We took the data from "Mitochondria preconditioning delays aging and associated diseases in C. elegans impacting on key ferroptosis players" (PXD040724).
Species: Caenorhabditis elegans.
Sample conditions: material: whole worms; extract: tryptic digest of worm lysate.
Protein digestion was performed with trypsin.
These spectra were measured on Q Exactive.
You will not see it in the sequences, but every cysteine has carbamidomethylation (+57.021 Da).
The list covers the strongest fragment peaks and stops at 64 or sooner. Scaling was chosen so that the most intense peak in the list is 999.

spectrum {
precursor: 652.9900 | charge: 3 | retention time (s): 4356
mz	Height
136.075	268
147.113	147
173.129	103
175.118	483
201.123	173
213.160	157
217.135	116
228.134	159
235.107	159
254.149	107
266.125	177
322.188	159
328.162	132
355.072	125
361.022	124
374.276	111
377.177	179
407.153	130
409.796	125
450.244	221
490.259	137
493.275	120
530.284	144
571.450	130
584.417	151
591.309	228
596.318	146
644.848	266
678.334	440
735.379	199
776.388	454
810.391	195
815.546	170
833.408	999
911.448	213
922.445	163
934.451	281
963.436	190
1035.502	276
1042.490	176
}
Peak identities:
  833.408 y8
  175.118 y1
  776.388 y7
  678.334 b6
  934.451 y9
  1035.502 y10
  591.309 y5
  450.244 b4
  377.177 y3
  266.125 int HQ
  201.123 int IS
  922.445 b8
  322.188 b3
  490.259 y4
  173.129 int IS-CO
Peptide: ALHQPMPFTTGGQTISDR
Reliability: almost certain
Other contenders: none
PTMs: none
Error: -2.1 ppm
Source protein: Phosphatidylinositol-binding clathrin assembly protein unc-11 (unc-11, Q9XZI6)
Taxon: Caenorhabditis elegans